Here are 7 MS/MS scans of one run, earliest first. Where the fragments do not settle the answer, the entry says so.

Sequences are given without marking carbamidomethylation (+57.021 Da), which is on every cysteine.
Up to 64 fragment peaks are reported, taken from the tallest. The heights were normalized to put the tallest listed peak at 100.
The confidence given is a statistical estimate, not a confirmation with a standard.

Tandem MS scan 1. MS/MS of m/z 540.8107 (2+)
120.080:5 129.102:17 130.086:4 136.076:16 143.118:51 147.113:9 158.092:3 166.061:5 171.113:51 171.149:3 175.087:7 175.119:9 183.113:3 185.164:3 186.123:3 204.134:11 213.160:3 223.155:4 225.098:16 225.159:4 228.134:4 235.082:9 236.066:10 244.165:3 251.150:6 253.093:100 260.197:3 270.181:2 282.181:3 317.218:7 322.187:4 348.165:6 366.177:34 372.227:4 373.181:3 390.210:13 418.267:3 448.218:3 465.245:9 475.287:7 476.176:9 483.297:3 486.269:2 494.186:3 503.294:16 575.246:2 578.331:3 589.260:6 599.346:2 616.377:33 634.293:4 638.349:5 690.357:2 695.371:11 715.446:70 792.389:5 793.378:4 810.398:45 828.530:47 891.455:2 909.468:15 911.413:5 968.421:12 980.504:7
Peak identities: y_1-NH3 = 158.09, y_1 = 175.12, internal IV-CO = 185.16, internal IV = 213.16, internal HI-CO = 223.16, a_2 = 225.10, b_2-H2O = 235.08, internal HI = 251.15, b_2 = 253.09, b_3-H2O = 348.17, b_3 = 366.18, y_4-NH3 = 373.18, y_4 = 390.21, b_4 = 465.25, y_9^2+ = 483.30, y_5-NH3 = 486.27, y_5 = 503.29, b_5 = 578.33, y_6-NH3 = 599.35, y_6 = 616.38, y_7 = 715.45, y_8 = 828.53
First choice: DHIVLIGTGR
Chance of being right: 99%
Calculated mass: 1079.6087 Da
Probably mixed in: IGGGYWSADR (2+, m/z 541.26): b_2 = 171.11, b_3 = 228.13, b_5 = 448.22, y_5 = 634.29, y_9 = 968.42

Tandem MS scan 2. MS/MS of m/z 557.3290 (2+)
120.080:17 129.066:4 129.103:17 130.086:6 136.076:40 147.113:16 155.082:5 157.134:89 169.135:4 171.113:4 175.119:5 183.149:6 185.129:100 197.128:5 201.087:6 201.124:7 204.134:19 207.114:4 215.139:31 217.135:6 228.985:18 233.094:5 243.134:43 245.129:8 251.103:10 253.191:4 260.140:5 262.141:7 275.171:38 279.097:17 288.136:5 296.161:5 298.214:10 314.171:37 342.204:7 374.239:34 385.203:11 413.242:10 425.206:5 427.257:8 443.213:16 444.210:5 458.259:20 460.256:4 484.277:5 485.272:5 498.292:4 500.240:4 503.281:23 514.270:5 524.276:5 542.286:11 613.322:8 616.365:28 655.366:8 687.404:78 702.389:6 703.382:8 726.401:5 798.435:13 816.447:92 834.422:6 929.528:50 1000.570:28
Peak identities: internal AG = 129.07, y_1-H2O = 129.10, y_1-NH3 = 130.09, y_1 = 147.11, a_2 = 157.13, internal VA = 171.11, b_2 = 185.13, internal EA = 201.09, y_2 = 204.13, internal IE-CO = 215.14, internal IE = 243.13, y_3 = 275.17, internal AIE-H2O = 296.16, b_3 = 298.21, internal AIE = 314.17, internal LEV = 342.20, y_4 = 374.24, internal ALEV = 413.24, b_4 = 427.26, internal EALE = 443.21, y_5-H2O = 485.27, b_5 = 498.29, y_5 = 503.28, y_6 = 616.37, y_7 = 687.40, y_8-H2O = 798.44, y_8 = 816.45, y_9 = 929.53, y_10 = 1000.57
First choice: LAIEALEVAGK
Chance of being right: 99%
Calculated mass: 1112.6441 Da

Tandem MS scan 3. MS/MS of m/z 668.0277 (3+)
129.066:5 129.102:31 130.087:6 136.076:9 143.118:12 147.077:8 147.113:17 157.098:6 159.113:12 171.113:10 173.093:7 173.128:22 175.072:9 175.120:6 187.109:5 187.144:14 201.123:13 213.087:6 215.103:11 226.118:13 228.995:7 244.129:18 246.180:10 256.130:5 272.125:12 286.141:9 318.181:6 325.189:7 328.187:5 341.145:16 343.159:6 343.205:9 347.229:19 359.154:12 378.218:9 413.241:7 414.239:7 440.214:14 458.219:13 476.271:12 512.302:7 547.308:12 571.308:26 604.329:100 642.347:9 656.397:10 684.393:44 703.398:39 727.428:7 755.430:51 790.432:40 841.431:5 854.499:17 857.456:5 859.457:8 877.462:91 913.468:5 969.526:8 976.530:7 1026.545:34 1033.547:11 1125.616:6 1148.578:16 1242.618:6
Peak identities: internal GA = 129.07, y_1-H2O = 129.10, y_1-NH3 = 130.09, internal AV-CO = 143.12, internal SS-CO = 147.08, y_1 = 147.11, internal GV = 157.10, internal VS-CO = 159.11, internal AV = 171.11, internal TV-CO = 173.13, internal SS = 175.07, internal VS = 187.11, internal TV = 201.12, internal VD = 215.10, b_2-H2O = 226.12, b_2 = 244.13, y_2 = 246.18, internal VDG = 272.13, internal AVD = 286.14, b_3-H2O = 325.19, internal VDL = 328.19, internal AVDG = 343.16, y_3 = 347.23, internal DGVS = 359.15, b_7^2+ = 378.22, internal DLIA = 413.24, b_4-H2O = 440.21, b_4 = 458.22, y_4 = 476.27, y_5 = 547.31, b_5 = 571.31, y_6 = 604.33, a_6 = 656.40, b_6 = 684.39, y_7 = 703.40, b_7 = 755.43, y_8 = 790.43, b_8 = 854.50, y_9-H2O = 859.46, y_9 = 877.46, b_9 = 969.53, y_10 = 976.53, b_10 = 1026.55, y_11 = 1033.55, b_11 = 1125.62, y_12 = 1148.58
First choice: DKVDLIAVDGVSSVGAETVK
Chance of being right: 99%
Calculated mass: 2001.0630 Da

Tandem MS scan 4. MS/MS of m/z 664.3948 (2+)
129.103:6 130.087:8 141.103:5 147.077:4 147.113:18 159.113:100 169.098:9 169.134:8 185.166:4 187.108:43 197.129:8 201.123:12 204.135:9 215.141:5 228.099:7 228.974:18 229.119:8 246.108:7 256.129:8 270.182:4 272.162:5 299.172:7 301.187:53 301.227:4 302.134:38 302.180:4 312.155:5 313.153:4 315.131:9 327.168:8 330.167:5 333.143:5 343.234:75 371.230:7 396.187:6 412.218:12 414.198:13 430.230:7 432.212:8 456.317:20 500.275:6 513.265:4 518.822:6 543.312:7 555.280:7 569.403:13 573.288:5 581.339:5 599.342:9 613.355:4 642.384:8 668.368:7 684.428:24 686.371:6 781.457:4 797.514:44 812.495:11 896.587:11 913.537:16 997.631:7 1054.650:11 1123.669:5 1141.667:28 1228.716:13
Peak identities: y_1-H2O = 129.10, y_1-NH3 = 130.09, y_1 = 147.11, a_2 = 159.11, b_2-H2O = 169.10, internal PV-CO = 169.13, b_2 = 187.11, internal PV = 197.13, internal TV = 201.12, internal SGT-H2O = 228.10, internal ID = 229.12, internal SGT = 246.11, b_3-H2O = 256.13, b_4-H2O = 313.15, internal SSGT = 333.14, y_3 = 343.23, internal GTVI = 371.23, b_5-H2O = 414.20, b_5 = 432.21, y_4 = 456.32, b_6-H2O = 513.27, y_10-H2O^2+ = 518.82, y_5 = 569.40, y_6 = 684.43, y_7 = 797.51, y_8 = 896.59, y_9 = 997.63, y_10 = 1054.65, y_11-H2O = 1123.67, y_12 = 1228.72
First choice: VSSGTVIDILPVK
Chance of being right: 99%
Calculated mass: 1326.7759 Da

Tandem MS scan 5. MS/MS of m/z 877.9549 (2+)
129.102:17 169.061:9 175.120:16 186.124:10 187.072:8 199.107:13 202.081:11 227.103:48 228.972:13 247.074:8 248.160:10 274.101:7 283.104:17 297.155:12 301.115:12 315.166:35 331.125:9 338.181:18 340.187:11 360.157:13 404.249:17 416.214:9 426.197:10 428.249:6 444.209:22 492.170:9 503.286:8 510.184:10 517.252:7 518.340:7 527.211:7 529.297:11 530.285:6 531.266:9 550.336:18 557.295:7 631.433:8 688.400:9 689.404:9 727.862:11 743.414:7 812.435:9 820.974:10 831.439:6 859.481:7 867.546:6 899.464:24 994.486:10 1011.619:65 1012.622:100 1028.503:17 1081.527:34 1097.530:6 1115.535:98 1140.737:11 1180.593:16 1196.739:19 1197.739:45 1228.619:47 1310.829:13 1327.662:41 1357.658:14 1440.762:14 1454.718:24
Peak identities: y_1 = 175.12, b_2 = 202.08, b_3-H2O = 297.16, b_3 = 315.17, y_8^2+ = 416.21, b_4 = 428.25, y_5 = 503.29, b_7-H2O = 743.41, y_15-NH3^2+ = 812.44, y_8 = 831.44, y_9 = 994.49, y_10 = 1081.53, y_11 = 1180.59, y_12 = 1327.66, y_13 = 1440.76
First choice: NSLIFVSYQAEGTLGR
Chance of being right: 99%
Calculated mass: 1753.8999 Da

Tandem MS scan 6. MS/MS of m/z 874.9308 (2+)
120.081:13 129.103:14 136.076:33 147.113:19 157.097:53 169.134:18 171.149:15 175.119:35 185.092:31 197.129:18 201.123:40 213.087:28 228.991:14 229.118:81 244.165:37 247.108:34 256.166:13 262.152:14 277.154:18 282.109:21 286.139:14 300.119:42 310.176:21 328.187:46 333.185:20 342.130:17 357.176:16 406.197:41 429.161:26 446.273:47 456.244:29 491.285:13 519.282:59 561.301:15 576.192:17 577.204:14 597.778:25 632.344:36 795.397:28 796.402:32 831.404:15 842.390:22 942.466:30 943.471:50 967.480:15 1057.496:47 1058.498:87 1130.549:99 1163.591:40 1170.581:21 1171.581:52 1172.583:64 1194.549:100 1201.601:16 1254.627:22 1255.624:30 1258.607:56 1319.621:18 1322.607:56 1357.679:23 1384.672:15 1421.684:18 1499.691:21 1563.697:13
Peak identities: y_1 = 175.12, a_2 = 201.12, b_2 = 229.12, internal VVG = 256.17, b_3-H2O = 310.18, b_3 = 328.19, y_10^2+ = 597.78, y_7-CH4SO = 831.40, y_10-CH4SO = 1130.55, y_10 = 1194.55, y_12-CH4SO = 1258.61, y_12 = 1322.61, y_13-CH4SO = 1357.68, y_13 = 1421.68
First choice: EVVVGAPTTLM(+15.99)EAEMR
Chance of being right: 75%
Other candidates: EVVVGAPTTLMEAEM(+15.99)R (15%)
Localization is not certain.

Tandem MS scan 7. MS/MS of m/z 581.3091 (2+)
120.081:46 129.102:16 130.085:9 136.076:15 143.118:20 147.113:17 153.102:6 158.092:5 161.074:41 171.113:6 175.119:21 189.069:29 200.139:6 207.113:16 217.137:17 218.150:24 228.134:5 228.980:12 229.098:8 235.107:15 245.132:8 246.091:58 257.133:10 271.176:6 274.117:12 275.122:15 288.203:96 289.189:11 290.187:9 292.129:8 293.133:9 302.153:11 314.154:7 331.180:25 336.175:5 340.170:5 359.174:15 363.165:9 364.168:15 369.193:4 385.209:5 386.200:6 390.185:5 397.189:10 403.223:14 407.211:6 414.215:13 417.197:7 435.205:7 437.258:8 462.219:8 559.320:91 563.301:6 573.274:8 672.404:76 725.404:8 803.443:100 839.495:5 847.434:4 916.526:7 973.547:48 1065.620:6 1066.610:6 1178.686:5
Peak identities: internal GL-CO = 143.12, y_1-NH3 = 158.09, a_2 = 161.07, internal GL = 171.11, y_1 = 175.12, b_2 = 189.07, internal LM-CO = 217.14, internal LM = 245.13, b_3 = 246.09, y_2-NH3 = 271.18, y_2 = 288.20, internal MGL = 302.15, a_4 = 331.18, b_4 = 359.17, internal IGVD = 385.21, y_3-NH3 = 386.20, y_5 = 559.32, y_6 = 672.40, y_7 = 803.44, y_8 = 916.53, y_9 = 973.55
First choice: GMGLMIGVDLR
Chance of being right: 99%
Calculated mass: 1160.6046 Da

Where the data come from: Conditions of this sample: organism: Metallosphaera javensis; material: whole cells; treatment: none (host monoculture). The digesting enzyme was trypsin. Precursors were fragmented using HCD; instrument: Orbitrap Exploris 480.